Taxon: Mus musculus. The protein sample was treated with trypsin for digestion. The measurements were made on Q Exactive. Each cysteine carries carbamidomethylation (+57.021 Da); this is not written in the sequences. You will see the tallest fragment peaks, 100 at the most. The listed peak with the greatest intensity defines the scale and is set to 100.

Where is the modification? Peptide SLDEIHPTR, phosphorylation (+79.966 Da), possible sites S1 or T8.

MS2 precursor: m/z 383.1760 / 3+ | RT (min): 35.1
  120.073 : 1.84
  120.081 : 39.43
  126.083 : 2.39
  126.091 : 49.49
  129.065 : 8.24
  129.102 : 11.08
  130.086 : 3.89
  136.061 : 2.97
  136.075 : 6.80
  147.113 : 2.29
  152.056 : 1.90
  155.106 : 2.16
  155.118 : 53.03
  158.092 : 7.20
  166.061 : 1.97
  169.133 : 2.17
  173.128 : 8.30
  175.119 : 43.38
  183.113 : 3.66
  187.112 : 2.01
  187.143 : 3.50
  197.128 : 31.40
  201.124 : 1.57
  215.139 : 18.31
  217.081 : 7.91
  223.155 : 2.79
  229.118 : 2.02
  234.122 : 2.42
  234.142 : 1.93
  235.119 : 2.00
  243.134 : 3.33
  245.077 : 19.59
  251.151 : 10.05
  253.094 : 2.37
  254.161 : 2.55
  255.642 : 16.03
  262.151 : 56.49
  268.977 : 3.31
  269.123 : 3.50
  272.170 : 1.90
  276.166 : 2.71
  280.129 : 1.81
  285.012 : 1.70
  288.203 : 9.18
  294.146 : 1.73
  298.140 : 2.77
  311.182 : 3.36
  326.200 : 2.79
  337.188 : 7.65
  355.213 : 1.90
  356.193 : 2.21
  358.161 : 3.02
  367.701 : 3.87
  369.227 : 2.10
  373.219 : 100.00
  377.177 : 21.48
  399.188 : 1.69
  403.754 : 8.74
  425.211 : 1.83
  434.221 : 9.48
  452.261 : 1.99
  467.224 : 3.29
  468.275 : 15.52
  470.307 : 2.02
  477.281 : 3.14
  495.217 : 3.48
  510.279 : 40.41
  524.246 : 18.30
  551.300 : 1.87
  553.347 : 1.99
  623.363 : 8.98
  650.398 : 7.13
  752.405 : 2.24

Position of the modification: S1. Written out: S(ph)LDEIHPTR. The signal assigned to y4++ at 255.642, y3 at 373.219 and y4 at 510.279 is compatible with S1 and not with T8.

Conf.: 99%
Assigned peaks: y1-NH3 (158.09), y1 (175.12), b2-H3PO4 (183.11), y3++ (187.11), a2 (253.09), y4++ (255.64), y2 (276.17), b3-H3PO4 (298.14), y3-H2O (355.21), y3-NH3 (356.19), internal-LDE (358.16), y6-H2O++ (367.70), y3 (373.22), precursor-H2O+++ (377.18), y7-H2O++ (425.21), y7++ (434.22), internal-DEIH (495.22), y4 (510.28), y5 (623.36), y6 (752.41)